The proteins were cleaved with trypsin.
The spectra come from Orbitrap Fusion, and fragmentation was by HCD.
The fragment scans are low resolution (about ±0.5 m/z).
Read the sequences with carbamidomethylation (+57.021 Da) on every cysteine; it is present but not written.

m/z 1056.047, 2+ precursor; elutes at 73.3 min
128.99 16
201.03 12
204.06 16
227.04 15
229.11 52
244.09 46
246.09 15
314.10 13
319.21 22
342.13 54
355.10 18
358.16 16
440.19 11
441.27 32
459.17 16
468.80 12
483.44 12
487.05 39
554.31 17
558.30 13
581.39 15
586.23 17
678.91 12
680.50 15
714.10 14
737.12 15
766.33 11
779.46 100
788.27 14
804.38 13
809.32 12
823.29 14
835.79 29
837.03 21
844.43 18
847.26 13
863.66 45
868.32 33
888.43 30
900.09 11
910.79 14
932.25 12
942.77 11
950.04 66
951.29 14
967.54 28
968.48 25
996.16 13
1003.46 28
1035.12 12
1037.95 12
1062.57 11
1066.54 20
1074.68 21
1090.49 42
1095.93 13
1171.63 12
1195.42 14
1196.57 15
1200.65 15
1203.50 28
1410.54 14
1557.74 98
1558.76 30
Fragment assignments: y1-H2O at 128.99, y2 at 244.09, y3 at 358.16, b4 at 441.27, b5 at 554.31, y5 at 558.30, y14 2+ at 779.46, y8 at 888.43, y17 2+ at 950.04, y9 at 1003.46, y10 at 1090.49, y11 at 1203.50, y14 at 1557.74, y14 isotope at 1558.76
Proposed sequence: VIPMLPEQLSN(deam)GLCSLNPK, probability 99%
PTMs: deamidation on N11
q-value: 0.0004
Observed mass: 2110.079 Da
Residues the ladder does not order: V1-I2, P3-M4, P6-Q8, G12-C14, S15-L16, P18-K19